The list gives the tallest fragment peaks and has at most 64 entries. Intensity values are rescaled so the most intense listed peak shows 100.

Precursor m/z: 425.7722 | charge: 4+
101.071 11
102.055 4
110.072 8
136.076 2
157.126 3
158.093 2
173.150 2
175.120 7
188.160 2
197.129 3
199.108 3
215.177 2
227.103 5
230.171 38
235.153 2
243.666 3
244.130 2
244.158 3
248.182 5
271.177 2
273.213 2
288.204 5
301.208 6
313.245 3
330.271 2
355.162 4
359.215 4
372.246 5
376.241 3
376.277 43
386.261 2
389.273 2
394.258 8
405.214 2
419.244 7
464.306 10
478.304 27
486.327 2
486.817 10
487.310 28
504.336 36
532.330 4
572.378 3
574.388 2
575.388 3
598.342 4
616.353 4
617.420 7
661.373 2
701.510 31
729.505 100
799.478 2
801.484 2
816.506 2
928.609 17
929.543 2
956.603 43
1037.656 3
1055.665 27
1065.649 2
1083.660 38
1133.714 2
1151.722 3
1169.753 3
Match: [+229.1629]-AAK[+229.1629]PEQIQK[+229.1629] 0.99
Modified residues: a TMT 6/10/11-plex tag on the N-terminus, a TMT 6/10/11-plex tag on K3 and a TMT 6/10/11-plex tag on K9
Molecular formula: C68[13C]12H137N16[15N]3O20
Precursor error: -0.2 ppm
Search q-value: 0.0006
Taxon: Homo sapiens
Residues the ladder does not order: P4-E5
Peak identities:
mz,ion
729.505,b3
376.277,y1
230.171,cleaved tag
1083.660,b6
504.336,y2
701.510,a3
487.310,y2-NH3
1055.665,a6
478.304,b5^2+
101.071,immonium Q
617.420,y3
301.208,b1
227.103,internal PE
372.246,b2
102.055,immonium E
355.162,internal PEQ
199.108,internal PE-CO
244.158,y2-NH3^2+
273.213,a1
486.327,y2-H2O
1065.649,b6-H2O

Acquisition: The origin of the sample is Homo sapiens. Conditions of this sample: strain: iPSC line with NKX2-1 GFP and SFTPC tdTomato reporters; material: iPSC-derived alveolar epithelial type 2 cells; genotype: doxycycline-inducible KRAS G12D in AAVS1; extract: whole proteome; tmt mix: doxycycline vs vehicle. Enzyme used for proteolysis: trypsin. These spectra were measured on Q Exactive HF-X. Fragment m/z values are singly charged equivalents where a charge could be assigned, and as recorded otherwise.